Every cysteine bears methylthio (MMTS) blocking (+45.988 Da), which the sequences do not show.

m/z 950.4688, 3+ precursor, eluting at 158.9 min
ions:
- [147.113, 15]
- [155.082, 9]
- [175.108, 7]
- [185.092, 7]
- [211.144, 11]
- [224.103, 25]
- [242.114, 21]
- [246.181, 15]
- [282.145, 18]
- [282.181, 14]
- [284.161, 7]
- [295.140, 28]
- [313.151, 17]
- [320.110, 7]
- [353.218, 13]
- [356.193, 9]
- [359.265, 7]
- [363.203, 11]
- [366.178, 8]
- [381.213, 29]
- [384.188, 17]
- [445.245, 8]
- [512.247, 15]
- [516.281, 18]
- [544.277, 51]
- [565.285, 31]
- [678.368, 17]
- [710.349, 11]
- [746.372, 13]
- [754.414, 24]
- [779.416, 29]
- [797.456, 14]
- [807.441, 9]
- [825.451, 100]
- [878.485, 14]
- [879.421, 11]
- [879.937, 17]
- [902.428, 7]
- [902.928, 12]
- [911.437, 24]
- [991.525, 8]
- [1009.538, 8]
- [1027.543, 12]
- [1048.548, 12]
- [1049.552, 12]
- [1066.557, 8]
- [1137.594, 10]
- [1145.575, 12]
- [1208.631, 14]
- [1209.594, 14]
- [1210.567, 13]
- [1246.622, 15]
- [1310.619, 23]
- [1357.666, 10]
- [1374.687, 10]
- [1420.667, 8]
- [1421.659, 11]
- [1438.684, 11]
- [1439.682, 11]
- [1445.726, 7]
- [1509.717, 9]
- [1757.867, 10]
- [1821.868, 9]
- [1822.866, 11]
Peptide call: TTPPSVYPLAPGSAAQTNSMVTLGCLVK [fairly high]
PTMs: only the fixed ones; Elemental formula: C124H205N31O39S3; Theoretical neutral mass: 2848.4173 Da; Bonds covered: 10 of 27; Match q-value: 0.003; Measured neutral mass: 2848.385 Da; Order not fixed by the main ion series: T2-Y7, P8-A10, P11-M20, G24-C25
Matched peaks: 544.28 -> int(PPSVY) | 565.29 -> y5 | 779.42 -> y7 | 381.21 -> int(PPSV) | 224.10 -> int(PGS-18) | 242.11 -> int(PGS) | 282.15 -> b3-18 | 384.19 -> int(PGSAA) | 678.37 -> y6 | 313.15 -> int(APGS) | 512.25 -> int(PGSAAQ) | 147.11 -> y1 | 246.18 -> y2 | 282.18 -> int(PLA) | 878.49 -> y8 | 746.37 -> b7 | 1027.54 -> b10 | 1374.69 -> y27^2+ | 445.25 -> int(YPLA) | 359.27 -> y3 | 320.11 -> int(LGC) | 284.16 -> int(PSV) | 185.09 -> b2-18 | 175.11 -> a2

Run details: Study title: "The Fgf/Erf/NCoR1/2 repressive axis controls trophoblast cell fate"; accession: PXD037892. Biological source: Mus musculus. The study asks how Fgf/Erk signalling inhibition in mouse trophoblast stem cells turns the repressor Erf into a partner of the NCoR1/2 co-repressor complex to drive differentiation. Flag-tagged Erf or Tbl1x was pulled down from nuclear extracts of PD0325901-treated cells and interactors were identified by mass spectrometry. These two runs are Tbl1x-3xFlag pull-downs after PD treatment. Sample conditions: strain: TSGFP trophoblast stem cell line; material: trophoblast stem cells; genotype: Tbl1x-3xFlag overexpression; treatment: PD0325901; dose: 3 µM; extract: anti-FLAG co-immunoprecipitation of nuclear extract, on-bead digest; method: Orbitrap Fusion Lumos. Digest: trypsin. The data were collected using HCD fragmentation.